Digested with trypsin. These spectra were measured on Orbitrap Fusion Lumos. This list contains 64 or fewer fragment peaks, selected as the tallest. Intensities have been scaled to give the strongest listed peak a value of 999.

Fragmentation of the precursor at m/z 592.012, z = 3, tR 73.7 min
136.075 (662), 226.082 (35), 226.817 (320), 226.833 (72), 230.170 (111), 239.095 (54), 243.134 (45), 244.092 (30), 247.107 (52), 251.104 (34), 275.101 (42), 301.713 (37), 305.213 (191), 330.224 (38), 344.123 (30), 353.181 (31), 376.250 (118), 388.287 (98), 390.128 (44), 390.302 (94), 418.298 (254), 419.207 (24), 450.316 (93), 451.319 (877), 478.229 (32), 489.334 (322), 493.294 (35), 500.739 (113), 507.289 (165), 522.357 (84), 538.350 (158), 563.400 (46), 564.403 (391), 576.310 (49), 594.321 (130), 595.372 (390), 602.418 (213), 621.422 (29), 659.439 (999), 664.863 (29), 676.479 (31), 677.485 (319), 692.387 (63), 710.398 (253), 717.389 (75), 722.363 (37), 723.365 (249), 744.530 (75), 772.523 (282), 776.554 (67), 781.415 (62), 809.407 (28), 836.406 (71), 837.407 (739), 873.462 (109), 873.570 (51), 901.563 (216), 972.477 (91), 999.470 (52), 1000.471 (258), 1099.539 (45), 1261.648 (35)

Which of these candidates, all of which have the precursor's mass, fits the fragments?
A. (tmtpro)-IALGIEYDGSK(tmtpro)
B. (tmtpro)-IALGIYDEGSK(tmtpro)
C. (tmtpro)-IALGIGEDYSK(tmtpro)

(tmtpro)-IALGIEYDGSK(tmtpro), labeled A. Totals of matched b and y ions: 11 for A, 8 for B and 7 for C.

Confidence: 99%
Fragment assignments: 136.075 [imm. Y]; 243.134 [int IE]; 305.213 [intact tag]; 390.302 [a1]; 418.298 [b1]; 451.319 [y1]; 489.334 [b2]; 538.350 [y2]; 595.372 [y3]; 602.418 [b3]; 659.439 [b4]; 692.387 [y4-H2O]; 710.398 [y4]; 744.530 [a5]; 772.523 [b5]; 873.462 [y5]; 873.570 [a6]; 901.563 [b6]